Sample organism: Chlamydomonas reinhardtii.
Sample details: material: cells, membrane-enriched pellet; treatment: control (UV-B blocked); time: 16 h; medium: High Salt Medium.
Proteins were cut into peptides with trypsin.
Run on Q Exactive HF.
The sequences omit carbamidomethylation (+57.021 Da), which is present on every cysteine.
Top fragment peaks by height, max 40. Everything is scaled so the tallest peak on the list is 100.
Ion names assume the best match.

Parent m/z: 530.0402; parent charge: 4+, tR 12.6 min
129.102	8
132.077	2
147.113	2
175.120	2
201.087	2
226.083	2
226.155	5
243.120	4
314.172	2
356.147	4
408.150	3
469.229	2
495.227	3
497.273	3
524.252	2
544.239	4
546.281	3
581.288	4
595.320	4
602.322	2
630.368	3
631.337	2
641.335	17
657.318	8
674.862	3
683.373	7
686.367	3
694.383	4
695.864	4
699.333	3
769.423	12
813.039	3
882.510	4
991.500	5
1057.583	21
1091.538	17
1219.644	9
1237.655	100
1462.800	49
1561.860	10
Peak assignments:
* 129.102 = y1-H2O+
* 147.113 = y1+
* 201.087 = int AE
* 226.083 = b2-NH3+
* 226.155 = int PK
* 314.172 = int AEI
* 469.229 = int PEEI
* 497.273 = y4+
* 581.288 = int PKPEE
* 641.335 = y6+
* 674.862 = b12++
* 683.373 = y12++
* 769.423 = y7+
* 882.510 = y8+
* 1219.644 = y11-H2O+
* 1237.655 = y11+
* 1462.800 = y13+
* 1561.860 = y14+
Putative peptide: NQAEIVPKPEEIKGSNHVK
Confidence: 99%
Modified residues: none
Calculated mass: 2116.1277 Da
Precursor mass error: +1.9 ppm
Matched intensity: 69%
Backbone bonds with an ion: 9 of 18
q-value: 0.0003
Protein: 40S ribosomal protein S8 (CHLRE_06g272800v5, A8HVQ1)
Position in protein: 126-144
Measured neutral mass: 2116.132 Da